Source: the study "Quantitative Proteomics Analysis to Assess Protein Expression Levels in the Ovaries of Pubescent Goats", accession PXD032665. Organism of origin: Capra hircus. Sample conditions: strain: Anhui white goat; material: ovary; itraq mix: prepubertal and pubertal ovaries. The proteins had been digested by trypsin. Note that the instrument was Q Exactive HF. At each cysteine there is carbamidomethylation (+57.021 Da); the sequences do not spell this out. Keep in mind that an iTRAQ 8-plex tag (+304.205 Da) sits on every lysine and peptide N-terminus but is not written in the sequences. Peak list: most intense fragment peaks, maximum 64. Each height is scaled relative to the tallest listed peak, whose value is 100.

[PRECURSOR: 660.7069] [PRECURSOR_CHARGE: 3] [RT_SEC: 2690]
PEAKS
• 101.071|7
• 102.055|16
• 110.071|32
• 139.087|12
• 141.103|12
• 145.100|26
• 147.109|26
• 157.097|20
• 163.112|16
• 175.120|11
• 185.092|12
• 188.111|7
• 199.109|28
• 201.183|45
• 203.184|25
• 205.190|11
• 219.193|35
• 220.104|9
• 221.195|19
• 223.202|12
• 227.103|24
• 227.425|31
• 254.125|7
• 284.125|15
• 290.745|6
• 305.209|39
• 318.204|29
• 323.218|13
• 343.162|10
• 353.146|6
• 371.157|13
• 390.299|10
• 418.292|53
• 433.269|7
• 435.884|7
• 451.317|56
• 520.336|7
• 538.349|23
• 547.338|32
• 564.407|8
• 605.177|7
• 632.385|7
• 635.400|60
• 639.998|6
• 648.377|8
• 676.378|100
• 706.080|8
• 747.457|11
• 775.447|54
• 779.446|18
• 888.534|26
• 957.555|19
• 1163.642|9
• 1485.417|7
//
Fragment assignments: 451.317: y1 | 538.349: y2 | 635.400: y3 | 318.204: y3++ | 779.446: y5 | 418.292: b1 | 547.338: b2 | 676.378: b3 | 775.447: b4 | 888.534: b5 | 520.336: y2-H2O | 957.555: b6-H2O | 390.299: a1 | 747.457: a4 | 157.097: int SP-CO | 185.092: int SP | 199.109: int PE-CO | 227.103: int PE | 284.125: int PEG | 371.157: int SPEG | 102.055: imm. E | 305.209: cleaved tag
Peptide call: IEEVLSPEGSPSK, probability 99%
Modified residues: only the fixed ones
Theoretical neutral mass: 1979.1036 Da
Precursor mass error: -2.4 ppm
Explained intensity: 59%
Bond coverage: 9 of 12